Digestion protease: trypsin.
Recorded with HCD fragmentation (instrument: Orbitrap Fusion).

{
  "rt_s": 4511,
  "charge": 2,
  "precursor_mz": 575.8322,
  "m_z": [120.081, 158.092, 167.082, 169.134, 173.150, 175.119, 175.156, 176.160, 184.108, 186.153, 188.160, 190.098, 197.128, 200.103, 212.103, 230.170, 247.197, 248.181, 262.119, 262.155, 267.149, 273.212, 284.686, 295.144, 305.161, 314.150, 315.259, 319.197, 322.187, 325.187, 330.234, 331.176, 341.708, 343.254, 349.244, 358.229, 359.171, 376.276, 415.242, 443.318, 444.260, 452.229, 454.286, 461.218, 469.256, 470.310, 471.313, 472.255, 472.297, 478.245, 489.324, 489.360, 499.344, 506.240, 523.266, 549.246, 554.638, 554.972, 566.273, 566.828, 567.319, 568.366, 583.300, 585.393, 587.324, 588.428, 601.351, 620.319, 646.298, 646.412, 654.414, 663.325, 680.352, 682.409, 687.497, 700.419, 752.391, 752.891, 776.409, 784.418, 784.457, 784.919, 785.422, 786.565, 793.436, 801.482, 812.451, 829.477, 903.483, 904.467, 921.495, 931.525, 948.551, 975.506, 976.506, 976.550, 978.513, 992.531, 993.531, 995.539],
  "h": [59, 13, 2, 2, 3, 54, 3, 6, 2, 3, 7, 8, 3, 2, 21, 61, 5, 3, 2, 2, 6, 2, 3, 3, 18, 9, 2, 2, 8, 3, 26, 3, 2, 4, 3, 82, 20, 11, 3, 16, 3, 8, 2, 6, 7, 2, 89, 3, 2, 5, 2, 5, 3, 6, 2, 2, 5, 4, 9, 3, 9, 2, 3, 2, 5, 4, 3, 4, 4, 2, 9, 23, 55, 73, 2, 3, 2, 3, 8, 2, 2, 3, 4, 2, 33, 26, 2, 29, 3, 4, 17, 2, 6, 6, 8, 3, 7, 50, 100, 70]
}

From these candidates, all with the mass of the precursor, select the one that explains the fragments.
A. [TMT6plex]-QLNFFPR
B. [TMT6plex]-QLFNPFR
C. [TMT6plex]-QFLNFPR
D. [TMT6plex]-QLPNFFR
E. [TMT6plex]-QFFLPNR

[TMT6plex]-QLPNFFR, choice D. Matched b and y ion counts: 6 for A, 9 for B, 5 for C, 12 for D and 4 for E.

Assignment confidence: confident, 99%
What each peak is: b2 (471.31); b1 (358.23); b4 (682.41); tag ion (230.17); imm F (120.08); y5 (680.35); y1 (175.12); y6 (793.44); b5 (829.48); a5 (801.48); a1 (330.23); y5-NH3 (663.33); int(PN) (212.10); int(PNF) (359.17); y2-NH3 (305.16); a2 (443.32); y1-NH3 (158.09); y4-NH3 (566.27); a4 (654.41); parent-NH3++ (567.32); y3-NH3 (452.23); y6-NH3 (776.41); y2 (322.19); y3 (469.26); a6 (948.55); int(FF-CO) (267.15); int(PNFF) (506.24); int(FF) (295.14); b6 (976.55); y4 (583.30); int(LPN) (325.19); int(LPNF) (472.26); parent-H2O++ (566.83); b3 (568.37); int(PN-CO) (184.11); b5-NH3 (812.45); int(NF) (262.12); b2-NH3 (454.29)